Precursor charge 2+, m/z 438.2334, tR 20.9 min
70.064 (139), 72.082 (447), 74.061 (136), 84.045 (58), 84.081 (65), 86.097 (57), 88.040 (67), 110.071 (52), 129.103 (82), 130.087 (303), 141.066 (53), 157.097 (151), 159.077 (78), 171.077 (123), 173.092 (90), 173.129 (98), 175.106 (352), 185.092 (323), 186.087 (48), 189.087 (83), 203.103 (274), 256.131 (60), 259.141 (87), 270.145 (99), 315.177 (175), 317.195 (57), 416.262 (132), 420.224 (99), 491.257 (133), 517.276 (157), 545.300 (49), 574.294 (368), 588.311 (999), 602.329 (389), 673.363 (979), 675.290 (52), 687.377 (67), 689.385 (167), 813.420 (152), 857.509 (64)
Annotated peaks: [(72.082, "imm. V"), (74.061, "a1+"), (84.045, "imm. E-H2O"), (173.092, "int. TA"), (175.106, "a2+"), (185.092, "b2-H2O+"), (203.103, "b2+"), (256.131, "b3-H2O+"), (317.195, "y3+"), (416.262, "y4+"), (545.300, "y5+"), (602.329, "y6+"), (673.363, "y7+")]
Assignment: TTAGEVAAR
Confidence: near certain, 99%
Alternatives: none
Mods: none
Chemical formula: C35H62N12O14
Share of listed intensity explained: 45%
Bond coverage: 5 of 8
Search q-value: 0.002
Taxon: Homo sapiens
Observed mass: 874.452 Da
Residues whose order the peaks leave open: A7-R9

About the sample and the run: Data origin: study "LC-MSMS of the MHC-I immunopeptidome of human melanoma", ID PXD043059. Biological source: Homo sapiens. No protease step here; the peptides were measured undigested. The mass spectrometer used for acquisition was orbitrap.